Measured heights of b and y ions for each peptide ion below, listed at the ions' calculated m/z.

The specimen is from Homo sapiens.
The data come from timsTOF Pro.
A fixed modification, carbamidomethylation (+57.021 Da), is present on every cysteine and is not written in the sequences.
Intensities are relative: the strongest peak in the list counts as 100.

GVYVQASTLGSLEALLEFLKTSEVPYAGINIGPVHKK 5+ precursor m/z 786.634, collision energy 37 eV
320.160=39 = b3
419.229=57 = b4
547.287=30 = b5
608.388=40 = y5
618.325=41 = b6
665.409=37 = y6
697.401=100 = y13++
778.493=31 = y7
806.404=27 = b8
892.536=39 = y8
1026.086=7 = y19++
1062.642=18 = y10
1063.542=41 = b11
1133.679=40 = y11
1393.795=7 = y13

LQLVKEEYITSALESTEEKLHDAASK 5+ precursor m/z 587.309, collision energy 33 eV
242.150=35 = b2
502.277=100 = b8++
558.819=61 = b9++
564.288=75 = y10++
609.342=75 = b10++
628.305=37 = y6
658.328=89 = y12++
722.849=64 = y13++
741.389=47 = y7
779.391=46 = y14++
840.483=30 = b7
858.426=6 = y16++
869.484=44 = y8
998.527=29 = y9
1003.546=24 = b8
1116.630=37 = b9
1127.569=26 = y10

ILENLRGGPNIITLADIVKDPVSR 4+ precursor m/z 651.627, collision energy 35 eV
458.272=87 = y4
532.796=92 = b10++
550.309=100 = y10++
573.299=56 = y5
589.338=26 = b11++
606.851=84 = y11++
657.375=63 = y12++
701.394=52 = y6
713.917=83 = y13++
800.462=27 = y7
853.489=80 = b8
1011.079=60 = y19++
1028.573=76 = y9
1064.585=49 = b10
1099.611=61 = y10
1212.695=59 = y11
1313.742=10 = y12
1690.949=8 = b16

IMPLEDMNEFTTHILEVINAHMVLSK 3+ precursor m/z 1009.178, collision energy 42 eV
342.185=41 = b3
347.229=55 = y3
577.338=59 = y5
584.311=88 = b5
699.338=31 = b6
714.397=56 = y6
733.924=54 = y13++
785.434=55 = y7
802.453=26 = y14++
830.379=31 = b7
836.889=43 = b14++
899.477=71 = y8
957.952=39 = b16++
977.035=44 = y17++
1012.561=32 = y9
1041.556=34 = y18++
1064.029=45 = b18++
1073.464=52 = b9
1098.578=49 = y19++
1111.629=27 = y10
1221.611=67 = y21++
1240.672=52 = y11
1286.133=80 = y22++
1391.201=100 = y24++

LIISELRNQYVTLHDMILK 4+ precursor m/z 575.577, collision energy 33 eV
260.197=61 = y2
373.281=73 = y3
435.249=100 = y7++
504.321=67 = y4
556.334=47 = b5
619.348=19 = y5
756.407=53 = y6
815.940=70 = y13++
869.491=16 = y7
970.539=53 = y8
980.520=61 = y16++
1069.607=59 = y9

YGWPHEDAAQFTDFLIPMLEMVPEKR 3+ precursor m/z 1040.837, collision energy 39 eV
615.323=100 = y10++
628.378=51 = y5
759.818=62 = b13++
770.326=34 = b6
833.352=50 = b14++
888.461=19 = y7
946.436=69 = b16++
1118.579=61 = y19++
1155.485=55 = b10
1229.638=89 = y10

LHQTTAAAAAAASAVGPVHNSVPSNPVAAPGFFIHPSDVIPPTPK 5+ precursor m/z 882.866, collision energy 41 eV
379.209=31 = b3
433.230=51 = b9++
468.749=100 = b10++
480.257=43 = b4
504.267=79 = b11++
539.319=54 = y5
594.325=55 = y11++
723.378=38 = b7
751.471=26 = y7
794.416=26 = b8
865.453=38 = b9
874.972=60 = y16++
910.491=58 = y17++
936.490=24 = b10
963.993=18 = b21++
1044.070=37 = y20++
1300.726=31 = y12
1392.723=34 = b16

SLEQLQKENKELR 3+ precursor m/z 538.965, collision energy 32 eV
288.203=54 = y2
417.246=89 = y3
458.764=63 = y7++
522.793=6 = y8++
545.341=38 = y4
579.336=84 = y9++
659.383=39 = y5
699.367=100 = b6
707.886=82 = y11++
788.426=49 = y6
916.521=61 = y7
956.505=48 = b8
1044.580=31 = y8
1157.664=26 = y9

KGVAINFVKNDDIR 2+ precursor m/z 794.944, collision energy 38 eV
288.203=100 = y2
518.257=48 = y4
583.356=45 = b6
632.300=43 = y5
730.425=41 = b7
760.395=20 = y6
829.493=57 = b8
1120.575=54 = y9

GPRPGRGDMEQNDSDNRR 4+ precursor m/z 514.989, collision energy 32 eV
311.183=36 = b3
324.165=84 = y5++
381.678=29 = y6++
397.207=50 = b8++
445.263=5 = y3
462.727=74 = b9++
465.257=37 = b5
502.729=39 = y8++
527.248=100 = b10++
567.250=56 = y9++
591.278=57 = b11++
621.358=33 = b6
632.770=85 = y10++
705.813=41 = b13++
718.795=47 = y12++
762.349=24 = y6
1004.450=31 = y8

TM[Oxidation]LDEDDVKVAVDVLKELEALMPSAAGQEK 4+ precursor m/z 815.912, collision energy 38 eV
249.090=38 = b2
394.201=54 = y8++
461.235=33 = y4
532.273=69 = y5
581.768=48 = b10++
603.310=60 = y6
606.244=31 = b5
690.342=31 = y7
724.335=32 = b13++
787.394=100 = y8
830.411=31 = b15++
836.298=24 = b7
857.956=33 = y16++
918.435=34 = y9
965.004=8 = y18++
1015.522=20 = b18++
1031.519=28 = y10
1099.590=25 = y21++
1102.556=18 = y11
1115.562=37 = b20++
1172.104=39 = b21++
1231.599=26 = y12
1237.624=39 = b22++
1365.185=4 = b25++